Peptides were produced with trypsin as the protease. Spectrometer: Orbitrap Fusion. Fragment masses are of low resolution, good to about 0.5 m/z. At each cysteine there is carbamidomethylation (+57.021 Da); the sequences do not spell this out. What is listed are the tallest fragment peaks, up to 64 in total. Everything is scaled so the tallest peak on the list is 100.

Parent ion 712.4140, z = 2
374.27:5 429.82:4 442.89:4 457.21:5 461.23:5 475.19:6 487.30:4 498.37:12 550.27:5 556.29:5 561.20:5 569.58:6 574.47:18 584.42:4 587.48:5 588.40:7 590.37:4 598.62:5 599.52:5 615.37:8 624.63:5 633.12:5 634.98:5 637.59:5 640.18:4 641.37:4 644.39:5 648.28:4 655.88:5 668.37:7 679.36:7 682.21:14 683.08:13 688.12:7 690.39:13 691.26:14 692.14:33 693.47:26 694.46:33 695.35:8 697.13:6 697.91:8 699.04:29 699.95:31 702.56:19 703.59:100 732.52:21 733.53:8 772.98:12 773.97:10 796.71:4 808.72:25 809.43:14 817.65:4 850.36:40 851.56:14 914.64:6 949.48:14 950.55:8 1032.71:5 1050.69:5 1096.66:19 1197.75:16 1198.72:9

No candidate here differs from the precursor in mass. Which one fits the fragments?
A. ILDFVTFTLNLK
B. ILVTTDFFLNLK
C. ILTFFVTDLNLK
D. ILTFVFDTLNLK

Answer: D (ILTFVFDTLNLK).

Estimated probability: 99%
Peak labels: y(3) (374.27), b(4)-H2O (457.21), y(4) (487.30), b(5)-H2O (556.29), b(5) (574.47), y(5) (588.40), y(10)++ (599.52), a(6) (693.47), y(7) (850.36), y(8) (949.48), y(8) M+1 (950.55), b(9)-H2O (1032.71), b(9) (1050.69), y(9) (1096.66), y(10) (1197.75), y(10) M+1 (1198.72)